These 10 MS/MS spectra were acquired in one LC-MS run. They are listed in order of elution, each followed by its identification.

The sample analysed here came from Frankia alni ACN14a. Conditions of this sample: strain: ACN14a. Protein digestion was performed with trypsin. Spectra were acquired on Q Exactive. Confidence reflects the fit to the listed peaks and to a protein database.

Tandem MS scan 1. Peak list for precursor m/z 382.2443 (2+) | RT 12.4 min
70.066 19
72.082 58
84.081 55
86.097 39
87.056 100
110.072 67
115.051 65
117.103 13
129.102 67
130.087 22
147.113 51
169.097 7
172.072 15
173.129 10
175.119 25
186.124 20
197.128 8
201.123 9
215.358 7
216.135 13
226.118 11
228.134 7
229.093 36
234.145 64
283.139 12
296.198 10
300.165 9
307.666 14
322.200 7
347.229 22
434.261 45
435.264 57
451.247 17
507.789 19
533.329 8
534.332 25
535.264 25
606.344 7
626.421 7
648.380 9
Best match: HPVVLAK
Confidence: probable
Other contenders: none
Chemical formula: C36H62N10O8; Protein: Luciferase-like domain-containing protein (FRAAL2800, Q0RM08); Protein positions: 87-93
Marked peaks: 70.066 = imm(P), 72.082 = imm(V), 84.081 = imm(K-NH3), 86.097 = imm(L/I), 110.072 = imm(H), 129.102 = y1-H2O, 130.087 = y1-NH3, 147.113 = y1, 201.123 = y2-NH3, 296.198 = internal PVV, 626.421 = y6
Probable second peptide in the scan: GGNVSLSK/2 at m/z 381.21, with 115.051 = b2, 229.093 = b3, 234.145 = y2, 347.229 = y3, 434.261 = y4, 533.329 = y5

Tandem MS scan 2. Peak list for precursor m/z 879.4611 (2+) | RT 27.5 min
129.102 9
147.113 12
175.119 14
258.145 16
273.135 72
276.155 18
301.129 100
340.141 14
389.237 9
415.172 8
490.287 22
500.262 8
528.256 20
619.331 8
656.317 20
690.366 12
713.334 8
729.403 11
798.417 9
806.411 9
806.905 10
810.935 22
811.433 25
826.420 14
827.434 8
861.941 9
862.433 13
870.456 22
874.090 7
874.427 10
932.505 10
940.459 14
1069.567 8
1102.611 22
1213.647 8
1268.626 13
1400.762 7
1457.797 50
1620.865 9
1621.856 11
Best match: HYGGLQGLNKAETLEK
Confidence: secure
Other contenders: none
Chemical formula: C77H124N22O25; Protein: 2,3-bisphosphoglycerate-dependent phosphoglycerate mutase (gpmA, Q0RS35); Protein positions: 89-104
Marked peaks: 129.102 = y1-H2O, 147.113 = y1, 258.145 = y2-H2O, 273.135 = a2, 276.155 = y2, 301.129 = b2, 340.141 = b3-H2O, 389.237 = y3, 415.172 = b4, 490.287 = y4, 500.262 = a5, 528.256 = b5, 619.331 = y5, 656.317 = b6, 690.366 = y6, 713.334 = b7, 729.403 = y14^2, 806.411 = b15^2, 806.905 = b15^2 isotope, 810.935 = y15^2, 811.433 = y15^2 isotope, 826.420 = b8, 870.456 = precursor-H2O^2, 932.505 = y8, 940.459 = b9, 1102.611 = y10, 1213.647 = y11-NH3, 1268.626 = b12, 1400.762 = y13, 1457.797 = y14, 1620.865 = y15, 1621.856 = y15 isotope

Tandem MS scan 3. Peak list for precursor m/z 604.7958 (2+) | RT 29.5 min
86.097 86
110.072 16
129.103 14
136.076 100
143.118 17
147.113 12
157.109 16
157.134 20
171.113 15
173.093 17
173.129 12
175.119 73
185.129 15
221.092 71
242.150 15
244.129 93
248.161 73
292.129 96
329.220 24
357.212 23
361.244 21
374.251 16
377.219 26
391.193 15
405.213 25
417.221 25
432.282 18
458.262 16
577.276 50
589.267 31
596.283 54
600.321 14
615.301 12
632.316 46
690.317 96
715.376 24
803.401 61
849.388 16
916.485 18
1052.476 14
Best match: RNFVDLC[Carbamidomethyl]ER
Confidence: probable
Other contenders: none
Chemical formula: C50H81N17O16S; Protein: Valine--tRNA ligase (valS, Q0RP11); Protein positions: 146-154
Marked peaks: 86.097 = imm(L/I), 157.109 = y1-H2O, 175.119 = y1, 577.276 = y4, 596.283 = precursor-NH3^2, 632.316 = b5, 1052.476 = y8

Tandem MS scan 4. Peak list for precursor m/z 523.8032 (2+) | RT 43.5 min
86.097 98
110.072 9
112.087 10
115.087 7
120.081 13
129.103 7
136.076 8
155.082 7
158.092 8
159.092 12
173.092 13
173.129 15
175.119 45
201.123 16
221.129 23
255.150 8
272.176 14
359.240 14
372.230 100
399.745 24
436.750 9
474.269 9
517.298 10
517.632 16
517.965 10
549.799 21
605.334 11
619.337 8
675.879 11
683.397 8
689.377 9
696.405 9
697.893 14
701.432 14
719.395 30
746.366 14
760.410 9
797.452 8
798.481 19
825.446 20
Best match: TFPGGVVLTR
Confidence: probable
Other contenders: none
Chemical formula: C48H79N13O13; Protein: Bacterial bifunctional deaminase-reductase C-terminal domain-containing protein (FRAAL3547, Q0RJX0); Protein positions: 298-307
Marked peaks: 86.097 = imm(L/I), 112.087 = imm(R-NH3), 120.081 = imm(F), 155.082 = internal PG, 158.092 = y1-NH3, 175.119 = y1, 221.129 = a2, 372.230 = y3-NH3, 399.745 = y8^2, 701.432 = y7, 798.481 = y8

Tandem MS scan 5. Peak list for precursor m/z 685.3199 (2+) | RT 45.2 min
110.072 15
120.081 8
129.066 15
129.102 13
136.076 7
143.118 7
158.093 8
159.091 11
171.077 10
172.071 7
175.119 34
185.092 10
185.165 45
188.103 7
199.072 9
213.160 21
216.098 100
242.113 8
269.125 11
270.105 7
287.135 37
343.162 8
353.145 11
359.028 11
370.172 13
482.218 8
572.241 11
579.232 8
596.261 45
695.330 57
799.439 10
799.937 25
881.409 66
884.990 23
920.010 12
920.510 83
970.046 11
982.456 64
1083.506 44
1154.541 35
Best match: TNATTWVNC[Carbamidomethyl]FR
Confidence: secure
Other contenders: none
Chemical formula: C59H88N18O18S; Protein: GH26 domain-containing protein (FRAAL0656, Q0RSX4); Protein positions: 279-289
Marked peaks: 120.081 = imm(F), 158.093 = y1-NH3, 159.091 = imm(W), 175.119 = y1, 188.103 = a2, 199.072 = b2-NH3, 216.098 = b2, 269.125 = b3-H2O, 270.105 = b3-NH3, 287.135 = b3, 370.172 = b4-H2O, 482.218 = y3, 579.232 = y4-NH3, 596.261 = y4, 695.330 = y5, 881.409 = y6, 982.456 = y7, 1083.506 = y8, 1154.541 = y9

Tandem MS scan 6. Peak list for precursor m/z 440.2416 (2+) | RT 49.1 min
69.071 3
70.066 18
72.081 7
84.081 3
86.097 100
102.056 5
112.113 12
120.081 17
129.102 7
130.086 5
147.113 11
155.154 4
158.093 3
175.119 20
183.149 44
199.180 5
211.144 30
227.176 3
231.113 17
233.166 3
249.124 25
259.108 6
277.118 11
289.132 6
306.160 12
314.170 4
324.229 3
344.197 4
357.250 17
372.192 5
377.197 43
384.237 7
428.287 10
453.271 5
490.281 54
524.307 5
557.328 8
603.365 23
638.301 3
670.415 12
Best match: EFILAMR
Confidence: secure
Other contenders: none
Chemical formula: C40H66N10O10S
Marked peaks: 86.097 = imm(L/I), 102.056 = a1, 120.081 = imm(F), 158.093 = y1-NH3, 175.119 = y1, 199.180 = internal IL-CO, 227.176 = internal IL, 249.124 = a2, 259.108 = b2-H2O, 277.118 = b2, 289.132 = y2-NH3, 306.160 = y2, 372.192 = b3-H2O, 377.197 = y3, 490.281 = y4, 603.365 = y5

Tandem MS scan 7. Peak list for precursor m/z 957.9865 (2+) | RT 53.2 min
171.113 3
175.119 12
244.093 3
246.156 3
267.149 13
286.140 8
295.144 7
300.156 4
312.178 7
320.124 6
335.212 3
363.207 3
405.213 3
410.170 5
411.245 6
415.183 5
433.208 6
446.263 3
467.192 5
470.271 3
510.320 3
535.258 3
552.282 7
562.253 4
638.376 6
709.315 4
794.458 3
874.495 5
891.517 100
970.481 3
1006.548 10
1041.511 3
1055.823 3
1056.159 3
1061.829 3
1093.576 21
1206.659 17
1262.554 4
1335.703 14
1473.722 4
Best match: FFDGLELSDPGVQVVHR
Confidence: secure
Other contenders: none
Chemical formula: C87H131N23O26; Protein: Methyltransferase (FRAAL0399, Q0RTM4); Protein positions: 256-272
Marked peaks: 171.113 = internal GL, 175.119 = y1, 267.149 = a2, 286.140 = internal DGL, 295.144 = b2, 300.156 = internal GLE, 312.178 = y2, 320.124 = internal FDG, 410.170 = b3, 411.245 = y3, 415.183 = internal DGLE, 433.208 = internal FDGL, 446.263 = y8^2, 467.192 = b4, 510.320 = y4, 638.376 = y5, 709.315 = b6, 794.458 = y7, 874.495 = y8-NH3, 891.517 = y8, 1006.548 = y9, 1093.576 = y10, 1206.659 = y11, 1335.703 = y12

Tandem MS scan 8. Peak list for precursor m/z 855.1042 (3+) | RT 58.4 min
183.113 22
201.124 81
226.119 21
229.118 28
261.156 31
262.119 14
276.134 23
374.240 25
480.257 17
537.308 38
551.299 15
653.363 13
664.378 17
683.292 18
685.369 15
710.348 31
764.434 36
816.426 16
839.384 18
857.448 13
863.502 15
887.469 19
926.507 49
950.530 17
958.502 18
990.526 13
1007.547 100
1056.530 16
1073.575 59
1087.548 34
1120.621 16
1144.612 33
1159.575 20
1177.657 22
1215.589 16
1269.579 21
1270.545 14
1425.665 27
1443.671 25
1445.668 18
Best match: TPQLAAAYAAEFNAAFAPAEVVGQR
Confidence: probable
Other contenders: none
Chemical formula: C116H175N31O35; Protein: Monooxygenase (FRAAL4802, Q0RGE4); Protein positions: 185-209
Marked peaks: 653.363 = b7, 816.426 = b8, 887.469 = b9, 926.507 = y9, 958.502 = b10, 1073.575 = y10, 1087.548 = b11, 1144.612 = y11
Probable second peptide in the scan: EVFQTPHWFDVGIGSVNLYLNK/3 at m/z 855.10, with 229.118 = b2, 261.156 = y2, 374.240 = y3, 537.308 = y4, 764.434 = y6, 863.502 = y7, 950.530 = y8, 1007.547 = y9, 1177.657 = y11, 1443.671 = b12

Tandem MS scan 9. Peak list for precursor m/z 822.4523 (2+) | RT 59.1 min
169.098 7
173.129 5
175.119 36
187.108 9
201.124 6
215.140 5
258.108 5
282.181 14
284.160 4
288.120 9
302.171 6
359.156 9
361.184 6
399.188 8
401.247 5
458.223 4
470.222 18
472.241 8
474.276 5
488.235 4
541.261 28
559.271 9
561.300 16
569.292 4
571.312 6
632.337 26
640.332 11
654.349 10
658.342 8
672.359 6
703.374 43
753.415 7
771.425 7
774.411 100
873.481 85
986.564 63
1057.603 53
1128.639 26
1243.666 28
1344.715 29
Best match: VSITDAALVAAASLADR
Confidence: secure
Other contenders: none
Chemical formula: C70H122N20O25; Protein: ATP-dependent protease, Hsp 100, part of multi-chaperone system with DnaK, DnaJ, and GrpE (clpB, Q0RB85); Protein positions: 369-385
Marked peaks: 169.098 = b2-H2O, 173.129 = internal SI-CO, 175.119 = y1, 187.108 = b2, 201.124 = internal SI, 215.140 = internal IT, 258.108 = internal DAA, 282.181 = b3-H2O, 284.160 = internal SIT-H2O, 288.120 = internal TDA, 302.171 = internal SIT, 359.156 = internal TDAA, 361.184 = y3, 561.300 = y5, 569.292 = b6-H2O, 632.337 = y6, 640.332 = b7-H2O, 658.342 = b7, 703.374 = y7, 753.415 = b8-H2O, 771.425 = b8, 774.411 = y8, 873.481 = y9, 986.564 = y10, 1057.603 = y11, 1128.639 = y12, 1243.666 = y13, 1344.715 = y14

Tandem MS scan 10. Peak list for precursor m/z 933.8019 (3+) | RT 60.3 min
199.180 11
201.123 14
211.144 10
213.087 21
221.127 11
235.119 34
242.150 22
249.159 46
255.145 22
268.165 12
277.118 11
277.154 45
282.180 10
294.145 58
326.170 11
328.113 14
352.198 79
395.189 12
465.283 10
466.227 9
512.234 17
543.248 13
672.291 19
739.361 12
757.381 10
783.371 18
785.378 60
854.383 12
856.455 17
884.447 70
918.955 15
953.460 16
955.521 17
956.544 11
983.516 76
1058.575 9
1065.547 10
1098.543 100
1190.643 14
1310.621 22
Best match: VRGDDELVVDPDLADNLVDGLLATFQ
Confidence: probable
Other contenders: none
Chemical formula: C122H195N31O44; Protein: Uncharacterized protein (FRAAL6028, Q0RD22); Protein positions: 135-160
Marked peaks: 213.087 = internal DP, 277.118 = y2-NH3, 294.145 = y2, 326.170 = internal PDL, 328.113 = internal DPD, 395.189 = y3, 466.227 = y4, 512.234 = internal PDLAD, 543.248 = b5, 672.291 = b6, 739.361 = b14-NH3^2, 757.381 = a7, 785.378 = b7, 856.455 = a8, 884.447 = b8, 918.955 = b17^2, 955.521 = a9, 983.516 = b9, 1098.543 = b10, 1190.643 = y11, 1310.621 = b12